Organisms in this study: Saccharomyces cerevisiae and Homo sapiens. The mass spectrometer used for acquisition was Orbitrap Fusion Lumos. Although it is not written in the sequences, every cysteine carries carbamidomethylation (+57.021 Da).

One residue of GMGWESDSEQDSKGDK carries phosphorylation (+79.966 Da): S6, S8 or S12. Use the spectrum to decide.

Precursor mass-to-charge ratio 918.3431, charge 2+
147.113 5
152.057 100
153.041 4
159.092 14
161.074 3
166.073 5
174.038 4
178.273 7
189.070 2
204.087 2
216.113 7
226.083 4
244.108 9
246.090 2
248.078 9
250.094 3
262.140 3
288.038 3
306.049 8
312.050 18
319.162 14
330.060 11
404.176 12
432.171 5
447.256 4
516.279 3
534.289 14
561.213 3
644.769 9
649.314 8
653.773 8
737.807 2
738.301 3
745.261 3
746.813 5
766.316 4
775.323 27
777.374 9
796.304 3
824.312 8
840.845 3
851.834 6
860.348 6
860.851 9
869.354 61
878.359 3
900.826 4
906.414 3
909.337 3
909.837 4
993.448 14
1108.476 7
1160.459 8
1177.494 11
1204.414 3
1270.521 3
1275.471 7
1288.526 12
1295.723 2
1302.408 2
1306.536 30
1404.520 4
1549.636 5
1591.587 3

So it is S6: GMGWES(+79.97)DSEQDSKGDK. The signal assigned to y(9) at 993.448 and y(10) at 1108.476 is compatible with S6 and not with S8. Placement on S6 fits y(5) at 534.289, y(7) at 777.374 and y(9) at 993.448; placement on S12 does not.

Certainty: 0.99
Labelled peaks:
147.113: y(1)
159.092: imm. W
161.074: a(2)
189.070: b(2)
216.113: int GW-CO
244.108: int GW
246.090: b(3)
262.140: y(2)
319.162: y(3)
404.176: a(4)
432.171: b(4)
447.256: y(4)
516.279: y(5)-H2O
534.289: y(5)
561.213: b(5)
649.314: y(6)
653.773: y(12)-H3PO4²⁺
745.261: b(7)-H3PO4
746.813: y(13)-H3PO4²⁺
775.323: y(14)-H3PO4²⁺
777.374: y(7)
796.304: b(15)-H3PO4²⁺
824.312: y(14)²⁺
840.845: y(15)-H3PO4²⁺
869.354: precursor-H3PO4²⁺
906.414: y(8)
909.337: precursor-H2O²⁺
909.837: precursor-NH3²⁺
993.448: y(9)
1108.476: y(10)
1177.494: y(11)-H3PO4
1204.414: b(11)-H3PO4
1275.471: y(11)
1302.408: b(11)
1306.536: y(12)-H3PO4
1404.520: y(12)
1549.636: y(14)-H3PO4
1591.587: b(15)-H3PO4